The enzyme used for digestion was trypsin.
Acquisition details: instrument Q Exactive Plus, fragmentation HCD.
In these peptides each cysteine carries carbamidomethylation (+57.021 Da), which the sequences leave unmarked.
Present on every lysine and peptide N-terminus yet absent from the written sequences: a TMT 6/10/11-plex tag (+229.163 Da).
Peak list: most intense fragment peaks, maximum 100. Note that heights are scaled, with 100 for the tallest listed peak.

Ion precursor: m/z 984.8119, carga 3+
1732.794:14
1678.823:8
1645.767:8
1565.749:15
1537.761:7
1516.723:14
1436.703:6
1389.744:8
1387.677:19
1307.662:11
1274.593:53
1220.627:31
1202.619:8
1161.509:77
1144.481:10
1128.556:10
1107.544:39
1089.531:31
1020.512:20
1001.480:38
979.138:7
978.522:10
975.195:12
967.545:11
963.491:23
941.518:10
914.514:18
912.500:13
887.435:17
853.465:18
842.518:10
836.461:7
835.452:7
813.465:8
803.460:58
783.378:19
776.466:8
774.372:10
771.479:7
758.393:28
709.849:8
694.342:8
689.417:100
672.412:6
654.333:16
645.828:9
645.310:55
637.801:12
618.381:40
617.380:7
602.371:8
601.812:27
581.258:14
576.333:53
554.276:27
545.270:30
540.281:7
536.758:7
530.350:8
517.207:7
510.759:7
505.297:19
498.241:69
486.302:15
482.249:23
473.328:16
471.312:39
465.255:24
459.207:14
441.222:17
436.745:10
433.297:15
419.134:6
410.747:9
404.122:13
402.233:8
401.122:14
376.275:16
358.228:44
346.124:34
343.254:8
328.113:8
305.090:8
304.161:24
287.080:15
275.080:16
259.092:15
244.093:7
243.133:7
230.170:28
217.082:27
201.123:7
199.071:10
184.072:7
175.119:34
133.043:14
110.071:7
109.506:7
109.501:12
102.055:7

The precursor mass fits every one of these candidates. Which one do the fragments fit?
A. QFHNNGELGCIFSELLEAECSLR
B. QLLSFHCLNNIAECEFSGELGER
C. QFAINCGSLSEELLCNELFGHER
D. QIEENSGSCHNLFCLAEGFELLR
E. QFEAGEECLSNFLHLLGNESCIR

It is C, QFAINCGSLSEELLCNELFGHER. Tally of matched b and y ions: 3 for A, 4 for B, 30 for C, 3 for D and 3 for E.

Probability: 99%
Explained peaks:
E immonium: 102.06
H immonium: 110.07
C(cam) immonium: 133.04
y1: 175.12
int SE-H2O: 199.07
int SL: 201.12
int SE: 217.08
tag ion: 230.17
int EL: 243.13
int NE: 244.09
int EE: 259.09
int NC: 275.08
int CGS-H2O: 287.08
y2: 304.16
int CGS: 305.09
int SEE-H2O: 328.11
int SEE: 346.12
b1: 358.23
int CNE: 404.12
int NCGS: 419.13
y3: 441.22
int LSEE: 459.21
y4: 498.24
b2: 505.30
int LCNE: 517.21
b3: 576.33
y9++: 581.26
y10++: 637.80
y5: 645.31
b4: 689.42
y11++: 694.34
y6: 758.39
b5: 803.46
y7: 887.44
b6: 963.49
precursor-NH3+++: 979.14
y8: 1001.48
b7: 1020.51
b8-H2O: 1089.53
b8: 1107.54
y9-NH3: 1144.48
y9: 1161.51
b9-H2O: 1202.62
b9: 1220.63
y10: 1274.59
b10: 1307.66
y11: 1387.68
b11: 1436.70
y12: 1516.72
b12: 1565.75
y13: 1645.77
b13: 1678.82
y14: 1732.79